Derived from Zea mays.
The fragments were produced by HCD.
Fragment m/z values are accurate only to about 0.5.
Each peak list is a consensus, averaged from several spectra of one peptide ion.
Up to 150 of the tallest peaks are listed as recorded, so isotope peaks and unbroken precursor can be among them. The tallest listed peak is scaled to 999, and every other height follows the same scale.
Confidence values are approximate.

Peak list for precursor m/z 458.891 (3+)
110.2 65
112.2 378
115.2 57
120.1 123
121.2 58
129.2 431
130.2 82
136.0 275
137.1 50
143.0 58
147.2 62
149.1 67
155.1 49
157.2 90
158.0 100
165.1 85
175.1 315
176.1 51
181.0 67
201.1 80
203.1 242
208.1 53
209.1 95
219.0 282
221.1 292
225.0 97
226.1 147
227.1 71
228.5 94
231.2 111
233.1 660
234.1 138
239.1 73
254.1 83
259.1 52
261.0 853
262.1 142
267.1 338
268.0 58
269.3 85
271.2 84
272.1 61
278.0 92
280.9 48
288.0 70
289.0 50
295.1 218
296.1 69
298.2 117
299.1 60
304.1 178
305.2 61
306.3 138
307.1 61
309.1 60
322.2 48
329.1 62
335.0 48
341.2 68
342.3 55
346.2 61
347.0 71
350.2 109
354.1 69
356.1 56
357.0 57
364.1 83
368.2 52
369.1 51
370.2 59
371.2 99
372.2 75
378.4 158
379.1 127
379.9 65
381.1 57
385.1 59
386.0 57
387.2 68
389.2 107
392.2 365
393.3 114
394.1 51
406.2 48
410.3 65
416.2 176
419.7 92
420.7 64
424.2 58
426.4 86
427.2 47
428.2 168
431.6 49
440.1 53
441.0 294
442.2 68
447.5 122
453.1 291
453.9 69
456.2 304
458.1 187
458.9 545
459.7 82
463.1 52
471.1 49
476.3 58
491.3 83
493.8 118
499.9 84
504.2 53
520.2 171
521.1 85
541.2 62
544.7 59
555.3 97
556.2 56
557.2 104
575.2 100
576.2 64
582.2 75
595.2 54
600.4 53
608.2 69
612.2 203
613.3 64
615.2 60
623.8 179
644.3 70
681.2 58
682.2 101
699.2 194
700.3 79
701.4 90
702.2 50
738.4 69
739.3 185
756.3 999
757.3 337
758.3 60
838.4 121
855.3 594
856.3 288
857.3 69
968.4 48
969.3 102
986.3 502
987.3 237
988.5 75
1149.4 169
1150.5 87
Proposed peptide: KPYMVGSGNHER
Est. probability: 99%
Alternative assignments: none
Monoisotopic mass: 1373.6510 Da | Intensity explained: 42% | Bonds covered: 11 of 11
Peak annotations: 136.0 immonium Y; 158.0 y1-NH3; 175.1 y1; 208.1 b2-H2O; 209.1 b2-NH3; 221.1 y3 2+; 226.1 b2; 261.0 b4 2+; 304.1 y2; 350.2 y6 2+; 371.2 b3-H2O; 379.1 y7 2+; 389.2 b3; 428.2 y8 2+; 441.0 y3; 442.2 y3 13C; 453.1 precursor-H2O 3+; 493.8 y9 2+; 520.2 b4; 555.3 y4; 575.2 y10 2+; 595.2 y5-NH3; 612.2 y5; 613.3 y5 13C; 623.8 y11 2+; 682.2 y6-NH3; 699.2 y6; 700.3 y6 13C; 756.3 y7; 757.3 y7 13C; 855.3 y8; 856.3 y8 13C; 969.3 y9-NH3; 986.3 y9; 987.3 y9 13C; 1149.4 y10; 1150.5 y10 13C